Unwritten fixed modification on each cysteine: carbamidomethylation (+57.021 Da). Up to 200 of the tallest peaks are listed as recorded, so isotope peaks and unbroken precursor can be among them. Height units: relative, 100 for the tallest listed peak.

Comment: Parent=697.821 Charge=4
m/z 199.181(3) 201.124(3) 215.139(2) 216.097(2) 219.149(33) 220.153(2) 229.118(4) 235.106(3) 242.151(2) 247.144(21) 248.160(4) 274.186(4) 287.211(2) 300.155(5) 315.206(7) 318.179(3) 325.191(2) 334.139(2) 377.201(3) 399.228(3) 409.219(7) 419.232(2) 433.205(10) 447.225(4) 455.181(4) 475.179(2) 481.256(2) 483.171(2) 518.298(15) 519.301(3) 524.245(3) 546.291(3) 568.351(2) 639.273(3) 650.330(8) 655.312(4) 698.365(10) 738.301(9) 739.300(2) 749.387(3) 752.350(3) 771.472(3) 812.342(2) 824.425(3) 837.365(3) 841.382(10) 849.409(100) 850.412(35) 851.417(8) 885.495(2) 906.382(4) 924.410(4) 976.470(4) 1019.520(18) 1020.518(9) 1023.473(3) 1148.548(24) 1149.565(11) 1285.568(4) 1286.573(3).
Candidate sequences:
  CANHPSAVSVLTEHSEDLGEFMETK (90%)
Calculated mass: 2787.2480 Da | Explained intensity: 15% | Bond coverage: 11 of 24 | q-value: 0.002 | Protein: Rho guanine nucleotide exchange factor 7 (Arhgef7, Q9ES28) | Species: Mus musculus | Precursor neutral mass: 2787.255 Da | Specificity: one end was not made by the enzyme
Ion assignments:
248.160,y2
334.139,b6++
377.201,y3
455.181,a4
483.171,b4
655.312,y5
738.301,b7
739.300,b7 iso1
752.350,b14++
837.365,b8
841.382,y7
906.382,b9-H2O
924.410,b9
976.470,y17++
1023.473,b10
1285.568,y11
1286.573,y11 iso1

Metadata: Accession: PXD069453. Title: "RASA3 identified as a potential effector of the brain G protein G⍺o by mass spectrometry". The specimen is from Mus musculus. Sample conditions: material: whole brain lysate immunoprecipitate; treatment: anti-Gαo IP, GTPγS; dose: 100 µM nucleotide; extract: gel plug in-gel tryptic digest. Proteolytic enzyme: trypsin. Instrument | Q Exactive Plus.